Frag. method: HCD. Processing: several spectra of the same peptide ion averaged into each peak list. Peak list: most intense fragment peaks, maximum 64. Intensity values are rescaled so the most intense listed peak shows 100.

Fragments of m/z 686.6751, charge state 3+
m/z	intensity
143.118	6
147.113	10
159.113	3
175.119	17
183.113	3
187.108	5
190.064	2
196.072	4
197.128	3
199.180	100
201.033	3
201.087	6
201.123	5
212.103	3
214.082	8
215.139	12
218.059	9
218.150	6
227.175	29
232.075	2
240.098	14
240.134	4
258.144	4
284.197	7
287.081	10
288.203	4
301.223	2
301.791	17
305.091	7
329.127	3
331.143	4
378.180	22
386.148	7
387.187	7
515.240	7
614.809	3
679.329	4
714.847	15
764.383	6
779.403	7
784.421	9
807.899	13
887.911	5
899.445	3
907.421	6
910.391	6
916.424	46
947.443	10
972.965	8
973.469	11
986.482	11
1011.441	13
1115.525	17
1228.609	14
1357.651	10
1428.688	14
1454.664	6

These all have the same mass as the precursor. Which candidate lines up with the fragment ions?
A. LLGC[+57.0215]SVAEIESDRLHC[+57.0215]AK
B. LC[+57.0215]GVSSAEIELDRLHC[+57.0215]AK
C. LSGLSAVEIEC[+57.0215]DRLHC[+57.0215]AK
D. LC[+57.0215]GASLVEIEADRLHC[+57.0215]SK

Choose A, LLGC[+57.0215]SVAEIESDRLHC[+57.0215]AK. Matching b and y ions: 21 for A, 8 for B, 9 for C and 10 for D.

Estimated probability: 0.99
Fragment assignments:
y1+: 147.113
int. SV-CO: 159.113
int. SV: 187.108
int. GC[+57.0215]-CO: 190.064
a2+: 199.180
int. AE: 201.087
y2-NH3+: 201.123
int. GC[+57.0215]: 218.059
y2+: 218.150
b2+: 227.175
int. C[+57.0215]A: 232.075
int. SVA-H2O: 240.134
int. SVA: 258.144
b3+: 284.197
int. GC[+57.0215]S-H2O: 287.081
int. GC[+57.0215]S: 305.091
int. LGC[+57.0215]: 331.143
y3+: 378.180
int. SVAE: 387.187
y4+: 515.240
y10++: 614.809
y11++: 679.329
y12++: 714.847
y13++: 764.383
y6+: 784.421
y14++: 807.899
y15++: 887.911
y7+: 899.445
y16-H2O++: 907.421
y16++: 916.424
b17-H2O++: 947.443
y17++: 972.965
y17++ isotope: 973.469
y8+: 986.482
y9+: 1115.525
y10+: 1228.609
y11+: 1357.651
y12+: 1428.688